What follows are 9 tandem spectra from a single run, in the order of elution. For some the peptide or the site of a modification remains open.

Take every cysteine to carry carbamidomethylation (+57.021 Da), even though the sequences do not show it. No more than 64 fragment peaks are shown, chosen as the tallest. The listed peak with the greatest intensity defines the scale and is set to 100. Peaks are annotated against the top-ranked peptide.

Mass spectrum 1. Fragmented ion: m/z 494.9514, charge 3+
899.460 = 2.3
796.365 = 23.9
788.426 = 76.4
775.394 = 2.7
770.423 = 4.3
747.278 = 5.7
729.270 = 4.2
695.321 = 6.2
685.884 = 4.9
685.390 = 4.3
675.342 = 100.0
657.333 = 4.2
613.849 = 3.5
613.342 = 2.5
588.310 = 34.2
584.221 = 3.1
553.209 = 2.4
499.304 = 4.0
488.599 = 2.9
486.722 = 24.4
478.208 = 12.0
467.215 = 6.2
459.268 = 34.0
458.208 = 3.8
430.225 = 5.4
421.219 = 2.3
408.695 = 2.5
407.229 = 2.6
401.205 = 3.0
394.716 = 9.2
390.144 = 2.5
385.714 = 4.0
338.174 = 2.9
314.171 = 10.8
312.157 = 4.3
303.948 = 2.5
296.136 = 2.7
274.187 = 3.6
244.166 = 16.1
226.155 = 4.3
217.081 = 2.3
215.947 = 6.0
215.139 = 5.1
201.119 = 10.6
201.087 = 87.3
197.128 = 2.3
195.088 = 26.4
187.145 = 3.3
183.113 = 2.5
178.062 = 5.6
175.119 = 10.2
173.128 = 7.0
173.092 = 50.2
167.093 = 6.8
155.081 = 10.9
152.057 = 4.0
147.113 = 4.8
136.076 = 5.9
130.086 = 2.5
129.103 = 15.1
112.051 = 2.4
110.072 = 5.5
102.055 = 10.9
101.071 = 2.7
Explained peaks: 173.128 a(2), 175.119 y(1), 183.113 b(2)-18, 201.119 b(2), 499.304 y(4), 613.342 y(5), 685.390 y(12)^2+
Hits: {"ISNLKDAKNPNLR": 0.90}
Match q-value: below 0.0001 | Observed mass: 1481.832 Da
Further peaks fit a co-eluting peptide: AELSEGQVR (2+), giving 201.087 b(2), 274.187 y(2), 314.171 b(3), 401.205 b(4), 459.268 y(4), 588.310 y(5), 675.342 y(6), 788.426 y(7)

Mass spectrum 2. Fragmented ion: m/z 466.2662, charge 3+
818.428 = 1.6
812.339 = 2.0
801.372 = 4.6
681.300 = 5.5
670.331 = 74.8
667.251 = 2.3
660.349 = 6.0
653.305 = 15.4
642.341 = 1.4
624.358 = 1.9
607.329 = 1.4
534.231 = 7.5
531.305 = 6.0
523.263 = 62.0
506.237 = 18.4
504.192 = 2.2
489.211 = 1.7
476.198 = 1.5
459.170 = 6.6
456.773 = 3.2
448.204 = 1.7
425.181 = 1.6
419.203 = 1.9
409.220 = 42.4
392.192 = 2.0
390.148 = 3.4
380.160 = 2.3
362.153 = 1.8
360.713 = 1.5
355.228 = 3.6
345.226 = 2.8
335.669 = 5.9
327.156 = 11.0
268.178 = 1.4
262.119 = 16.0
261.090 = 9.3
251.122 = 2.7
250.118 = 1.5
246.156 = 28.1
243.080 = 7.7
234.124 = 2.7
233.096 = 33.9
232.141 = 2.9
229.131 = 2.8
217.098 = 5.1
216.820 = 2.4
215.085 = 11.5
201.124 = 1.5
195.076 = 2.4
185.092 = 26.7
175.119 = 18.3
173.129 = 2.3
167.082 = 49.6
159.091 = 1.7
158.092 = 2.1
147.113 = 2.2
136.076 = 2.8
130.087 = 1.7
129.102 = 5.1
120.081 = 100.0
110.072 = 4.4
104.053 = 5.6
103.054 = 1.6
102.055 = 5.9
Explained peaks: 102.055 imm E, 158.092 y(1)-17, 159.091 imm W, 175.119 y(1), 232.141 y(2), 268.178 b(2)-17, 345.226 y(3), 360.713 b(7)-17^2+, 531.305 y(4), 607.329 b(6)-17, 624.358 b(6), 642.341 y(5)-18, 660.349 y(5)
Hits: {"KRPGQGLEWIGR": 0.65, "QRPGKGLEWIGR": 0.25}
More than one sequence is compatible with the scan.
Observed mass: 1395.777 Da
Further peaks fit a co-eluting peptide: EMFNYAR (2+), giving 246.156 y(2), 261.090 b(2), 409.220 y(3), 523.263 y(4), 670.331 y(5), 801.372 y(6)

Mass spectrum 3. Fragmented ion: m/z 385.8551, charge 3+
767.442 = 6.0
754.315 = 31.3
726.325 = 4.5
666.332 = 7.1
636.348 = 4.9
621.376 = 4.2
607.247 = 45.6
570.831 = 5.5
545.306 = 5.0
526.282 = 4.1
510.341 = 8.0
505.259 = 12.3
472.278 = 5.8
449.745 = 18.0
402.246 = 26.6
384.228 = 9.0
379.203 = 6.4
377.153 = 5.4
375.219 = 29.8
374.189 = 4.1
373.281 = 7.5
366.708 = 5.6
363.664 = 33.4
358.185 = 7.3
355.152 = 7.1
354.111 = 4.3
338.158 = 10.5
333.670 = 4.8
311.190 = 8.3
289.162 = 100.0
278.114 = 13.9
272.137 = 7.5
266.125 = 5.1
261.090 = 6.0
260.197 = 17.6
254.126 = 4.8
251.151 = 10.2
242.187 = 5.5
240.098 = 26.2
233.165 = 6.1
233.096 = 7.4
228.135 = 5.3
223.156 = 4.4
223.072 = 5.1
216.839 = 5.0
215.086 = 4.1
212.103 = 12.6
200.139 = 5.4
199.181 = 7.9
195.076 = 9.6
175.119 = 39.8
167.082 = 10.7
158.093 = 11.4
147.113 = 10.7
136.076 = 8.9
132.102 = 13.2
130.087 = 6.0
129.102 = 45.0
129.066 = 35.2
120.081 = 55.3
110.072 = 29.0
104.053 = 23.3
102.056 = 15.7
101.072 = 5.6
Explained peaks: 120.081 imm F, 136.076 imm Y, 158.093 y(1)-17, 175.119 y(1), 228.135 LGG internal, 272.137 y(3)-17, 289.162 y(3), 402.246 y(4), 607.247 b(5), 726.325 a(6), 754.315 b(6)
Hits: {"GYRDDFLGGR": 0.90}
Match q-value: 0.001 | Observed mass: 1154.543 Da

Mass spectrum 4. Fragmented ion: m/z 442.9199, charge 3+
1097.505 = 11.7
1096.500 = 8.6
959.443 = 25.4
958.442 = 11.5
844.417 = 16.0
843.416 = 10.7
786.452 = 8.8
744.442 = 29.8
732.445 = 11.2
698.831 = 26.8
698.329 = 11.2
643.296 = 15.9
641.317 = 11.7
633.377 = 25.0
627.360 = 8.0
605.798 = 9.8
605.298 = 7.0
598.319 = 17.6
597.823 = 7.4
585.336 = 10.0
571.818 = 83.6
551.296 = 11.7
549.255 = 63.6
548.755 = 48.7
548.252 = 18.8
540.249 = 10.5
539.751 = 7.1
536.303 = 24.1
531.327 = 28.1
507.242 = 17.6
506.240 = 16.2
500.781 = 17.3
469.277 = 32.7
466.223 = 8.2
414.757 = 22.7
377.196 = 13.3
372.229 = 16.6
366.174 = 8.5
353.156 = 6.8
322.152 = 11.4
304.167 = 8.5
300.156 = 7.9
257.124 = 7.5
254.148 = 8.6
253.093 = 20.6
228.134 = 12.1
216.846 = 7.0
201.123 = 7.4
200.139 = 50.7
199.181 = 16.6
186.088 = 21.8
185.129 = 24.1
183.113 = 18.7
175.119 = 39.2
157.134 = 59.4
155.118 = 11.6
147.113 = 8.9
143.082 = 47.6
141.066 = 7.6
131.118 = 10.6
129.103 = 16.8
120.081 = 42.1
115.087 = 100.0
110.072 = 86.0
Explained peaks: 157.134 a(2), 175.119 y(1), 185.129 b(2), 414.757 y(7)^2+, 500.781 y(9)^2+, 536.303 y(10)^2+, 571.818 y(11)^2+, 627.360 y(5)-17
Hits: {"ALAAGDAIAEIRR": 0.90}
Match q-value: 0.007 | Observed mass: 1325.738 Da

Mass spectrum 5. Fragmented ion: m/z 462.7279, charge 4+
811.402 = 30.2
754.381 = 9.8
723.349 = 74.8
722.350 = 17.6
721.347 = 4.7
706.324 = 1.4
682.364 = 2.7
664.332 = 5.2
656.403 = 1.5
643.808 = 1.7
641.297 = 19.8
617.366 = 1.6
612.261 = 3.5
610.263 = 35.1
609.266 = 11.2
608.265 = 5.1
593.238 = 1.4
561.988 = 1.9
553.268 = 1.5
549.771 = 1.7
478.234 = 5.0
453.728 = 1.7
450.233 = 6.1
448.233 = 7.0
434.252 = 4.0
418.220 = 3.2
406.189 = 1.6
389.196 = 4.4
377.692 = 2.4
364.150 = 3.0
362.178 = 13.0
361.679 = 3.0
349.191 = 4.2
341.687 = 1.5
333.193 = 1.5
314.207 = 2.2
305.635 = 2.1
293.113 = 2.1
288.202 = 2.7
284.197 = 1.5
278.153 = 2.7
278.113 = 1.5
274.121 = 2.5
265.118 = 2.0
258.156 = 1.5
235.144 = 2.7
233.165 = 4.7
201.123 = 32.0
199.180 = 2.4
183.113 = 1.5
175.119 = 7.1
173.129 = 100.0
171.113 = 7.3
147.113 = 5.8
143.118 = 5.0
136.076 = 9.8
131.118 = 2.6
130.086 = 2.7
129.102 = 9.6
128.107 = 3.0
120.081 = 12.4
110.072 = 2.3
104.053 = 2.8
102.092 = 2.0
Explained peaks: 104.053 imm M, 110.072 imm H, 136.076 imm Y, 175.119 y(1), 258.156 b(2), 341.687 y(5)^2+, 389.196 b(3), 549.771 y(9)^2+, 682.364 y(5), 721.347 y(12)-18^2+
Hits: {"TRMPYTDAMVHEIQR": 0.90}
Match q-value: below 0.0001 | Observed mass: 1846.882 Da
Further peaks fit a co-eluting peptide: LGIYEAMK (2+), giving 147.113 y(1), 171.113 b(2), 278.153 y(2), 284.197 b(3), 349.191 y(3), 478.234 y(4), 641.297 y(5), 754.381 y(6), 811.402 y(7)

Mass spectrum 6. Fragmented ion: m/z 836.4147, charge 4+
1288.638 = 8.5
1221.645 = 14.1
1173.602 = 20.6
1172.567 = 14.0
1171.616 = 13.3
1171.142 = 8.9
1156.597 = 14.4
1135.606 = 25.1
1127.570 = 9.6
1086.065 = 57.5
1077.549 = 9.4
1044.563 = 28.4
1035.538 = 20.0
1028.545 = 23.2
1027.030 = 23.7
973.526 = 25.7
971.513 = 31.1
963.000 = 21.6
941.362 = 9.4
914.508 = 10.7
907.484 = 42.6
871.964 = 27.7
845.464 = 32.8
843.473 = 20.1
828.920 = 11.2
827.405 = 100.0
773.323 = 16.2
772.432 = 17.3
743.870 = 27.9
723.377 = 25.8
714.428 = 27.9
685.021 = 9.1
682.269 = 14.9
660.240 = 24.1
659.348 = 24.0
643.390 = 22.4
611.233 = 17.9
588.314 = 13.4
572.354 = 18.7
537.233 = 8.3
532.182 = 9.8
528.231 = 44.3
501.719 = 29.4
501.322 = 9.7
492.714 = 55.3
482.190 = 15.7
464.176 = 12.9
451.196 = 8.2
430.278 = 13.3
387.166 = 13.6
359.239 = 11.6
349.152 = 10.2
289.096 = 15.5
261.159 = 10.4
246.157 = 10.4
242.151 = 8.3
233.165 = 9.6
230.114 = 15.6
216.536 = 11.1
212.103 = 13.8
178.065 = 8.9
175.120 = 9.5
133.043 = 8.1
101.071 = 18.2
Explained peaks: 101.071 imm Q, 133.043 a(1), 289.096 b(2), 532.182 b(4), 660.240 b(5), 773.323 b(6), 871.964 y(14)^2+, 907.484 y(15)^2+, 963.000 y(16)-17^2+, 971.513 y(16)^2+, 1027.030 y(17)-17^2+, 1035.538 y(17)^2+, 1077.549 y(18)-17^2+, 1086.065 y(18)^2+, 1135.606 y(19)^2+, 1221.645 y(21)^2+
Hits: {"CQNEQLQTAVTQQASQIQQHKDQYNLLK": 0.90}
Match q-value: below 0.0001 | Observed mass: 3341.630 Da

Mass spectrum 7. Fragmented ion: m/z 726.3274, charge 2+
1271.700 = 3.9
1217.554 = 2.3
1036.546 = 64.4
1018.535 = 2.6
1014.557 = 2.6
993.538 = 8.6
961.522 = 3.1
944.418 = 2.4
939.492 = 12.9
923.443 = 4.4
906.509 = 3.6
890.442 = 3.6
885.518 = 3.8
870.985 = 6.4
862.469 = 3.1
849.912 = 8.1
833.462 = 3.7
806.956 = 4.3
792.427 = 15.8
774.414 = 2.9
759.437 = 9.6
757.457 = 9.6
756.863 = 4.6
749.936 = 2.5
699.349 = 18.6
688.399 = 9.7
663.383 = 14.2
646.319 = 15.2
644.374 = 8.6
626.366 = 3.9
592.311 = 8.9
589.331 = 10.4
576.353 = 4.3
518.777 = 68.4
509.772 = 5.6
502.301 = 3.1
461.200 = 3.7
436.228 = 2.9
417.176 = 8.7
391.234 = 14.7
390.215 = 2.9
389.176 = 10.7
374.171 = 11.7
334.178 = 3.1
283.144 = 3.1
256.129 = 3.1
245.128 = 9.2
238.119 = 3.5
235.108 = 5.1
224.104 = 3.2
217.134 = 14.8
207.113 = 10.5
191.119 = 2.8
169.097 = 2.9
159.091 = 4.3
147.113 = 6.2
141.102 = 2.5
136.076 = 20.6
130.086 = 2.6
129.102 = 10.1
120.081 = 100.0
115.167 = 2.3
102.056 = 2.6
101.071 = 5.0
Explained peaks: 102.056 imm E, 120.081 imm F, 129.102 y(1)-18, 130.086 y(1)-17, 136.076 imm Y, 147.113 y(1), 159.091 imm W, 207.113 a(2), 235.108 b(2), 390.215 y(3), 944.418 y(7), 1217.554 y(10)
Hits: {"AYSSVDEYFWGK": 0.90}
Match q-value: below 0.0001 | Observed mass: 1450.640 Da

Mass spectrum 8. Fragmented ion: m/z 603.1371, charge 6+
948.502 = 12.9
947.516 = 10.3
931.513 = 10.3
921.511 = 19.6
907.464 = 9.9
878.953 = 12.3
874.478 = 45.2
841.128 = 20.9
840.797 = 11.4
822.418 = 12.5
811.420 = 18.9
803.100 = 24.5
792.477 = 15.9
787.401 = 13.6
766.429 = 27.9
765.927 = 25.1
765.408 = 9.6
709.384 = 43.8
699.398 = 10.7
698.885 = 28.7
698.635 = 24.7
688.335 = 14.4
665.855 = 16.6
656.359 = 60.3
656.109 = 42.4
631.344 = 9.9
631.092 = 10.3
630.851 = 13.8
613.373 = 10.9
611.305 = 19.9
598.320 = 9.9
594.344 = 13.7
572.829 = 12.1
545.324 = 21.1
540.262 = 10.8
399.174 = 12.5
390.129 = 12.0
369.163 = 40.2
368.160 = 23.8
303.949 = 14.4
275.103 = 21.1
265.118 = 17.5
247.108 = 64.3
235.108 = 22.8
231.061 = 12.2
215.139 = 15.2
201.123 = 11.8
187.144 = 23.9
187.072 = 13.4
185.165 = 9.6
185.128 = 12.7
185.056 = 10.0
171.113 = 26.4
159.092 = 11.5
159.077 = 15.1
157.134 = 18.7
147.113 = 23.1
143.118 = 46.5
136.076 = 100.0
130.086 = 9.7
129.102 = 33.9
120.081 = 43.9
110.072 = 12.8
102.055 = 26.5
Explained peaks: 102.055 a(1), 110.072 imm H, 120.081 imm F, 129.102 y(1)-18, 130.086 y(1)-17, 136.076 imm Y, 147.113 y(1), 265.118 a(2), 275.103 b(2)-18, 390.129 b(3)-18, 540.262 y(4), 611.305 y(5), 803.100 y(20)^3+, 811.420 y(7), 822.418 y(14)^2+, 840.797 y(21)^3+, 841.128 y(21)^3+ M+1, 874.478 y(22)^3+, 878.953 y(15)^2+, 921.511 y(8)-18
Hits: {"EYDDNGEGITIFRPLHLANKFEDKTVAYTEK": 0.90}
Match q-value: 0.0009 | Observed mass: 3612.779 Da

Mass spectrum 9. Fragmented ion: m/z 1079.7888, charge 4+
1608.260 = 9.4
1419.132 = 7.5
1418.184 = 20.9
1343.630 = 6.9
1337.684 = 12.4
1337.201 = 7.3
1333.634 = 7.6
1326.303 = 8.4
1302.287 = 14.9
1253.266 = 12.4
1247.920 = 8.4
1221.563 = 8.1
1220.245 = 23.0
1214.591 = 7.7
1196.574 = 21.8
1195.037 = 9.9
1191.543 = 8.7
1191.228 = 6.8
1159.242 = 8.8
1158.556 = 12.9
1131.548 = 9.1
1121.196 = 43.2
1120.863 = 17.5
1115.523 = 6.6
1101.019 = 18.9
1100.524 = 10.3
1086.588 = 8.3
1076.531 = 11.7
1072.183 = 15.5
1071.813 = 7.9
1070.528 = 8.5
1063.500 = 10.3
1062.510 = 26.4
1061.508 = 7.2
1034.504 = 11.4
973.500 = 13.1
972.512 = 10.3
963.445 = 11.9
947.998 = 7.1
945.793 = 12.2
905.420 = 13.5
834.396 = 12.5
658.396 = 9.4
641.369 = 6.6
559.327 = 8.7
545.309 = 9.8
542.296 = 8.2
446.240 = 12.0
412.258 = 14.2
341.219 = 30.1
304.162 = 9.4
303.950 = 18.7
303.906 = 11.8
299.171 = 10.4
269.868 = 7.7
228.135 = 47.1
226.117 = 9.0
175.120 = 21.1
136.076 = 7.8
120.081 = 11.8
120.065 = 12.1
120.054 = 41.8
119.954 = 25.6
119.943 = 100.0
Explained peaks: 120.081 imm F, 136.076 imm Y, 175.120 y(1), 228.135 b(2), 299.171 NLA internal, 304.162 y(2), 341.219 b(3), 412.258 b(4), 446.240 NLAF internal, 542.296 b(5)-17, 559.327 b(5), 641.369 b(6)-17, 658.396 b(6), 834.396 y(7), 945.793 y(24)^3+, 963.445 y(8), 1076.531 y(9), 1086.588 b(10)-17, 1100.524 y(19)^2+, 1101.019 y(19)^2+ M+1, 1120.863 y(28)^3+, 1121.196 y(28)^3+ M+1, 1158.556 y(29)^3+, 1196.574 y(30)^3+, 1220.245 y(31)^3+, 1253.266 y(32)^3+, 1302.287 y(33)^3+, 1418.184 y(24)^2+
Hits: {"LNLAFVANLFNTYPCLHKPDNNDIDLNLLEGESKEER": 0.90}
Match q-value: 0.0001 | Observed mass: 4315.126 Da

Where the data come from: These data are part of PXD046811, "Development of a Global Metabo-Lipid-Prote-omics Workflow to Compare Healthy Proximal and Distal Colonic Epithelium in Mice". The sample was sourced from Mus musculus. Recorded for this sample: genotype: wild type; health: healthy. The digestion used trypsin. The peptide ions were fragmented by HCD; the mass spectrometer was Q Exactive HF-X.